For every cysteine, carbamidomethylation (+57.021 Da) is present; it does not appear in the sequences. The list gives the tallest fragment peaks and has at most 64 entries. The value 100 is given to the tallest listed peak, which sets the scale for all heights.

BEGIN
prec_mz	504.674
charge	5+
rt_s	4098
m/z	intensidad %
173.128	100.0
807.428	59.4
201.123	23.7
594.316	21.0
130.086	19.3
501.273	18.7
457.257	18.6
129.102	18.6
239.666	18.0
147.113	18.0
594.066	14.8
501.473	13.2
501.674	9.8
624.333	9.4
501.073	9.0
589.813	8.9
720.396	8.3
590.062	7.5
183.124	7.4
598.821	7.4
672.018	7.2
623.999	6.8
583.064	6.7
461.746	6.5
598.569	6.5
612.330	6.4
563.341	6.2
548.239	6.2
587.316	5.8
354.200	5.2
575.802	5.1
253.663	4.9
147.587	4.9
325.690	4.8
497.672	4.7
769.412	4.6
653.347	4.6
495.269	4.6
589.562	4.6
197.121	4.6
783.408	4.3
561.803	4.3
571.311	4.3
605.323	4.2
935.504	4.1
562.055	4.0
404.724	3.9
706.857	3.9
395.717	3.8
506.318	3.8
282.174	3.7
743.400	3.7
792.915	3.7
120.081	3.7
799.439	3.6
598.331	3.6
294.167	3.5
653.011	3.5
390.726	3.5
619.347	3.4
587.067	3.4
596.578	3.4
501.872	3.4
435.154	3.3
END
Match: HRVIGSGTNLDSARFRYLLSEK
Assignment confidence: 0.90
Modifications: none
Chemical formula: C110H179N35O33
Calculated mass: 2518.3405 Da
Cleavages seen: 10 of 21
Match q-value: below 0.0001
Precursor neutral mass: 2518.334 Da
Residues whose order the peaks leave open: H1-R2, L10-D11, S12-E21
Peaks accounted for: 120.081 = imm F | 129.102 = y1-H2O | 130.086 = y1-NH3 | 147.113 = y1 | 147.587 = b2(2+) | 197.121 = b3(2+) | 253.663 = b4(2+) | 282.174 = b5(2+) | 294.167 = b2 | 325.690 = b6(2+) | 354.200 = b7(2+) | 395.717 = b8-H2O(2+) | 404.724 = b8(2+) | 457.257 = y11(3+) | 461.746 = b9(2+) | 501.073 = p-H2O(5+) | 501.273 = p-NH3(5+) | 501.473 = p-NH3(5+)+i | 501.674 = p-NH3(5+)+2i | 501.872 = p-NH3(5+)+3i | 506.318 = b4 | 563.341 = b5 | 571.311 = y14(3+) | 575.802 = b11(2+) | 623.999 = y16(3+) | 624.333 = y16(3+)+i | 653.011 = y17(3+) | 653.347 = y17(3+)+i | 672.018 = y18(3+) | 799.439 = y13(2+) | 935.504 = y16(2+)

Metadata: Sample: Trichoplusia ni. Sample details: strain: High Five cells; material: purified recombinant human UBR4/KCMF1/CALM1 complex with copurified insect proteins; extract: HisTrap affinity and size-exclusion purification. Proteins were subjected to digestion with trypsin. Which instrument and fragmentation? Orbitrap Exploris 480 and HCD.